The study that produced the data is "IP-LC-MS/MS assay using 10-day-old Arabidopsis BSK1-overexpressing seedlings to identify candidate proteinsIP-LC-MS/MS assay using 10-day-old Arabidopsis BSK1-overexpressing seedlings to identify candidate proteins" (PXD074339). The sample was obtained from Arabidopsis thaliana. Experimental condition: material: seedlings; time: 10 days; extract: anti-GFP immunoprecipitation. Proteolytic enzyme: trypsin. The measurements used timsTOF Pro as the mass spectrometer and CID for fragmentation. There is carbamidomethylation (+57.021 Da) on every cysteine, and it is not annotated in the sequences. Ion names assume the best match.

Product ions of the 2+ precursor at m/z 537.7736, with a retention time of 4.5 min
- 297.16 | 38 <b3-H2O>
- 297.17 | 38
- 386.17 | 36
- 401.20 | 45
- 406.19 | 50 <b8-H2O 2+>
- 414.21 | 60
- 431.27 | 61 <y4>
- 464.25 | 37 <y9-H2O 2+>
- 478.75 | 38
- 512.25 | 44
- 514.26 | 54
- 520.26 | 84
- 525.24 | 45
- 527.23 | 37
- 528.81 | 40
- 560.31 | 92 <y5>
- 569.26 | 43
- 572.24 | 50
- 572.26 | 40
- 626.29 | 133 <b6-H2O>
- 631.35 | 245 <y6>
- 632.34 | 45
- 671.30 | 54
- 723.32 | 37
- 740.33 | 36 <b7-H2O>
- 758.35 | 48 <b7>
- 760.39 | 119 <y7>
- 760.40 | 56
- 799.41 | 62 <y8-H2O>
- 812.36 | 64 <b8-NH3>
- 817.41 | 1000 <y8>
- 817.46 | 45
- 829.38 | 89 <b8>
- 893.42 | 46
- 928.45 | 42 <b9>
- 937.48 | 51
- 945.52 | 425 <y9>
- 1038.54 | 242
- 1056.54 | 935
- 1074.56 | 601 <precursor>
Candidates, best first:
* EKGEAENAVK (99%)
Modified residues: none; Formula: C44H75N13O18; Mass error: -2.5 ppm; Explained intensity: 59%; Backbone bonds with an ion: 9 of 9; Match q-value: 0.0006; Protein match: Uncharacterized protein At2g34460, chloroplastic (At2g34460, Q8H124); Protein's organism: Arabidopsis thaliana; Observed mass: 1073.533 Da; Specificity: one end was not made by the enzyme